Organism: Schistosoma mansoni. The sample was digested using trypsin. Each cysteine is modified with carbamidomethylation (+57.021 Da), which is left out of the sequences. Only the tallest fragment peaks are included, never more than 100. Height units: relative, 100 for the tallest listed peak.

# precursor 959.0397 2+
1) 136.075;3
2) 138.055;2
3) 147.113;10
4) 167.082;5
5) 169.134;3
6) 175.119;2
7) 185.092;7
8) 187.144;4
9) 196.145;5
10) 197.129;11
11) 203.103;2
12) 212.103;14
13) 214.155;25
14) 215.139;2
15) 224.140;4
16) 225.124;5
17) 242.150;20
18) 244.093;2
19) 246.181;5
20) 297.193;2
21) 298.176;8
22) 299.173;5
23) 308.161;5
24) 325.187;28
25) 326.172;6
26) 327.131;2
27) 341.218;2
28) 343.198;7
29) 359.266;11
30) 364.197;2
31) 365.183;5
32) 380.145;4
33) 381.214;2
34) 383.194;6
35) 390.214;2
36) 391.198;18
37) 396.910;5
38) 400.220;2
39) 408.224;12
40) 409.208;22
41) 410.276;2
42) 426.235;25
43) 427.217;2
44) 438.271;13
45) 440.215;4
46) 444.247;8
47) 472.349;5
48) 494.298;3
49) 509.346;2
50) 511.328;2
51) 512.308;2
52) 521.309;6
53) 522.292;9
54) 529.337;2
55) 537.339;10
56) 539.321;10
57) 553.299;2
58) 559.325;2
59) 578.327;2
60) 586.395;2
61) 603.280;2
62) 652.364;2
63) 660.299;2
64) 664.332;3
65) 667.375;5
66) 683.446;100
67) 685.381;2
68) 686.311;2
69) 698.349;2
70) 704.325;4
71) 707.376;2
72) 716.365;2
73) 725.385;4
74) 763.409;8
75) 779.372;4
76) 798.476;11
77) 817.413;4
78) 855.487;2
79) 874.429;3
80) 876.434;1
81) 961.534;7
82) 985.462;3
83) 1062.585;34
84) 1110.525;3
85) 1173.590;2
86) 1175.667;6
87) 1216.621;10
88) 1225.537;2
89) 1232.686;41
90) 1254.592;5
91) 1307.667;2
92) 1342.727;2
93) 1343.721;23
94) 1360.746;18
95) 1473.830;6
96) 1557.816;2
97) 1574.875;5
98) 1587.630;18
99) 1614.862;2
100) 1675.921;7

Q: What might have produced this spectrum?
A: {"QITTIQGITYDPNIIVK": "near certain"}

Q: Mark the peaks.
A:
m/z 136.075: Imm-Y
m/z 147.113: y_1
m/z 185.092: int. TT-H2O
m/z 187.144: int. IT-CO
m/z 197.129: int. IT-H2O
m/z 203.103: int. TT
m/z 212.103: int. PN
m/z 214.155: a_2
m/z 215.139: int. IT
m/z 224.140: b_2-H2O
m/z 225.124: b_2-NH3
m/z 242.150: b_2
m/z 246.181: y_2
m/z 299.173: int. IQG
m/z 325.187: b_3-H2O
m/z 326.172: b_3-NH3
m/z 327.131: int. DPN
m/z 341.218: int. NII
m/z 343.198: b_3
m/z 359.266: y_3
m/z 380.145: int. TYD
m/z 400.220: int. TIQG
m/z 426.235: b_4-H2O
m/z 427.217: b_4-NH3
m/z 438.271: int. PNII
m/z 440.215: int. DPNI
m/z 444.247: b_4
m/z 472.349: y_4
m/z 537.339: int. PNIIV
m/z 539.321: b_5-H2O
m/z 586.395: y_5
m/z 667.375: b_6-H2O
m/z 683.446: y_6
m/z 685.381: b_6
m/z 725.385: b_7-NH3
m/z 798.476: y_7
m/z 855.487: b_8
m/z 961.534: y_8
m/z 1062.585: y_9
m/z 1175.667: y_10
m/z 1216.621: b_11-H2O
m/z 1232.686: y_11
m/z 1342.727: y_12-H2O
m/z 1343.721: y_12-NH3
m/z 1360.746: y_12
m/z 1473.830: y_13
m/z 1574.875: y_14
m/z 1675.921: y_15

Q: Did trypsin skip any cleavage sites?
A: No missed sites.

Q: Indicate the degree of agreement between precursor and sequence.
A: The m/z calculates to 959.0382, so the error is +1.5 ppm.

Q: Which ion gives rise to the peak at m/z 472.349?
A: m/z 472.349 represents y_4, namely the last 4 residues (IIVK), charge 1+.